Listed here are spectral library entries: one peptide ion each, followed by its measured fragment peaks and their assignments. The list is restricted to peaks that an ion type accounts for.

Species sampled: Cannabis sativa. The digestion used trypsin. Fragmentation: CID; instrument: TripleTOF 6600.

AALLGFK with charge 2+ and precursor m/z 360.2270
  [115.087, 22] a2
  [120.080, 3] immonium F
  [130.085, 2] y1-NH3
  [143.082, 27] b2
  [147.113, 4] y1
  [199.179, 6] internal LL-CO
  [227.174, 1] internal LL
  [256.165, 14] b3
  [289.193, 7] y5(2+)
  [294.181, 5] y2
  [351.202, 33] y3
  [369.247, 2] b4
  [464.283, 57] y4
  [577.369, 100] y5
  [648.409, 34] y6
Probability correct: 99%

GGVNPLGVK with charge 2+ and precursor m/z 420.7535
  [115.049, 2] b2
  [129.101, 10] y1-H2O
  [147.112, 7] y1
  [157.098, 4] internal GV
  [186.124, 10] a3
  [214.119, 17] b3
  [246.182, 2] y2
  [303.204, 8] y3
  [314.196, 2] y6(2+)
  [328.164, 5] b4
  [363.732, 3] y7(2+)
  [367.234, 6] internal PLGV
  [382.207, 4] internal NPLG
  [412.238, 1] precursor-NH3(2+)
  [416.279, 5] y4
  [513.338, 76] y5
  [521.267, 3] b6-NH3
  [578.291, 1] b7-NH3
  [610.357, 2] y6-NH3
  [627.383, 100] y6
  [694.392, 3] b8
  [726.443, 4] y7
Probability correct: 99%

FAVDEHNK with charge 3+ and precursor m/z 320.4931
  [120.080, 100] immonium F
  [129.103, 5] y1-H2O
  [130.084, 2] y1-NH3
  [143.119, 19] internal AV-CO
  [147.113, 3] y1
  [171.113, 9] internal AV
  [191.115, 15] a2
  [215.104, 2] internal VD
  [219.113, 10] b2
  [243.147, 2] y2-H2O
  [244.128, 2] y2-NH3
  [255.127, 3] y4-H2O(2+)
  [314.486, 2] precursor-H2O(3+)
  [314.823, 2] precursor-H2O(3+) 13C
  [371.178, 40] y6(2+)
  [398.220, 7] y3
  [406.699, 43] y7(2+)
  [415.200, 2] b4-H2O
  [433.207, 5] b4
  [481.207, 2] internal VDEH
  [527.254, 7] y4
  [625.263, 3] y5-NH3
  [642.283, 53] y5
  [741.348, 3] y6
Probability correct: 99%

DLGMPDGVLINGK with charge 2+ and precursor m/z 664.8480
  [129.101, 5] y1-H2O
  [130.084, 2] y1-NH3
  [147.111, 2] y1
  [201.123, 52] a2
  [204.133, 2] y2
  [213.085, 3] internal PD
  [229.116, 42] b2
  [270.109, 4] internal PDG
  [270.181, 3] internal GVL
  [286.139, 100] b3
  [301.150, 2] y3-NH3
  [318.177, 9] y3
  [431.255, 10] y4
  [456.759, 10] y9(2+)
  [482.261, 8] internal PDGVL
  [522.276, 2] y10(2+)
  [544.339, 16] y5
  [656.325, 2] precursor-NH3(2+)
  [700.428, 15] y7
  [815.477, 3] y8
  [894.501, 2] y9-H2O
  [895.478, 5] y9-NH3
  [912.510, 81] y9
  [1100.572, 6] y11
Probability correct: 99%